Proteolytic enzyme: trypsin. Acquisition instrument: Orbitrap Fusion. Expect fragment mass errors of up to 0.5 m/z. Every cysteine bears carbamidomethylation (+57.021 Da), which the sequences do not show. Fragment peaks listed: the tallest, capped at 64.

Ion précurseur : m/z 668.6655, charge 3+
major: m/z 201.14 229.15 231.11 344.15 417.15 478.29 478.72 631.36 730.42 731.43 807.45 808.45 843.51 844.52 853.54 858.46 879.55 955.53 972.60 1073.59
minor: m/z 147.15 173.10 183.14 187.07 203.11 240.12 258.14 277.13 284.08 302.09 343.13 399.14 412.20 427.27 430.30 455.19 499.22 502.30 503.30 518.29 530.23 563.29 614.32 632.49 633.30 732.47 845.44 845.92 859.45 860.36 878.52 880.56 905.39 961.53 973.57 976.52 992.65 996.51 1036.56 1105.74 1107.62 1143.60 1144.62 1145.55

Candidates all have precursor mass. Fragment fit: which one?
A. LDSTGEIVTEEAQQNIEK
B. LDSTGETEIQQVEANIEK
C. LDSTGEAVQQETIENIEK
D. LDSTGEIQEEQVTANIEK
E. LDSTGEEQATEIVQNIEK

The answer is E, LDSTGEEQATEIVQNIEK.

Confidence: 99%
Identified fragments:
ion	m/z
y1	147.15
y4	503.30
y5	631.36
y6	730.42
y7	843.51
y8	972.60
y9	1073.59
b2	229.15
b4	417.15
b8	860.36
y2-H2O	258.14
y5-NH3	614.32
y8-NH3	955.53
y16-H2O++	879.55
a2	201.14
y5 13C	632.49
y6 13C	731.43
y7 13C	844.52
y8 13C	973.57